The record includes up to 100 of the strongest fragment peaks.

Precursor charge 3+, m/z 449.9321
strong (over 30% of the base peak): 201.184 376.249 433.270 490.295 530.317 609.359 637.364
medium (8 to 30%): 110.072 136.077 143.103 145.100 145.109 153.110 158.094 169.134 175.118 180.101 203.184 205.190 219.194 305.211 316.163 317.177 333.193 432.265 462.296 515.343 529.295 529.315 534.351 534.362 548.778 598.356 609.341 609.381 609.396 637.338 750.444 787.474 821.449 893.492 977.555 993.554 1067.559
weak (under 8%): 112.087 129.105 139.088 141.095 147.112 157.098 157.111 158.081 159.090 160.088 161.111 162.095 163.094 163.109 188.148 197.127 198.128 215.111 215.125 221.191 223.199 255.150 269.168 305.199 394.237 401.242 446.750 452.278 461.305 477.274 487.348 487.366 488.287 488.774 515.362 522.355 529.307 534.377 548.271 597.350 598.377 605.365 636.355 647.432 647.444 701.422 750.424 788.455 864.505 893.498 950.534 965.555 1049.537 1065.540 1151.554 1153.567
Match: [iTRAQ8plex]-AGGFLM[Oxidation]K[iTRAQ8plex]
P(correct): 90%
Competing matches: none
Modified residues: an iTRAQ 8-plex tag on the N-terminus, oxidation on M6 and an iTRAQ 8-plex tag on K7 | Molecular formula: C47[13C]14H102N14[15N]2O15S | Cleavages seen: 5 of 6 | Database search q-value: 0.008 | From protein: Phosphoglycerate kinase (PGK1, A0ABI7VS88) | Organism: Felis catus | Residues the ladder does not order: M6-K7
Peak labels: intact tag (305.21) | b1+ (376.25) | b2+ (433.27) | a3+ (462.30) | b3+ (490.30) | y2+ (598.36) | b4+ (637.36) | y3-CH4SO+ (647.44) | b5+ (750.44)

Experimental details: The sample under study is from Felis catus. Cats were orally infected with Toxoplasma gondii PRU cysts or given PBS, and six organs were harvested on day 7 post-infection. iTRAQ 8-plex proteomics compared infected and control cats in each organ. Sample conditions: time: 7 days post-infection. Protease: trypsin. The data come from TripleTOF 5600.